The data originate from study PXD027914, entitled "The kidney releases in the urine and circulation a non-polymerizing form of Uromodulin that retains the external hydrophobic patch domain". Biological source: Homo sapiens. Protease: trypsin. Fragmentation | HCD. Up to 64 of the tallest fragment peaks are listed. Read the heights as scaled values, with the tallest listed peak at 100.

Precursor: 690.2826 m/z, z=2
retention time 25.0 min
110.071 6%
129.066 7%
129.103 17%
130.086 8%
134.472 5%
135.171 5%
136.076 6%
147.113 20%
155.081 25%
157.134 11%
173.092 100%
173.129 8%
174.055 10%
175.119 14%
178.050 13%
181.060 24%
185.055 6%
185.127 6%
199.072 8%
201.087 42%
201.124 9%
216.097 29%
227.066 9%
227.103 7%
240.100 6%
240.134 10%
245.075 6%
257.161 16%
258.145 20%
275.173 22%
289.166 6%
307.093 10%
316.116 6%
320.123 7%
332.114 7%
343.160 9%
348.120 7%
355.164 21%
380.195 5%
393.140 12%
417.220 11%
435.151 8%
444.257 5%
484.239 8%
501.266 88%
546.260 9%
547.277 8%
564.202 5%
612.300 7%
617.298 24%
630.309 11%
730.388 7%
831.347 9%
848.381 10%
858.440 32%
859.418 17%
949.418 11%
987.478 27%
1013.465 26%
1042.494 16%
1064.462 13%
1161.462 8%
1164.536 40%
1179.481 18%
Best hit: AEDDTW[+31.9898]EPEQK
Confidence: 90%
Not ruled out: nothing close
Mods: dioxidation on W6; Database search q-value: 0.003; Neutral mass: 1378.551 Da; Residues the ladder does not order: A1-E2, P8-E9
Interpreted peaks:
173.092: a2
501.266: y4
201.087: b2
275.173: y2
355.164: int(PEQ)
147.113: y1
258.145: y2-NH3
1179.481: y9
129.103: y1-H2O
257.161: y2-H2O
1064.462: y8
630.309: y5
949.418: y7
848.381: y6
831.347: y6-NH3
227.066: int(ED-H2O)
130.086: y1-NH3
435.151: int(DTW[+31.9898])
1161.462: y9-H2O
484.239: y4-NH3
227.103: int(EP)
348.120: int(W[+31.9898]E)
612.300: y5-H2O
320.123: int(TW[+31.9898])
316.116: b3
245.075: int(ED)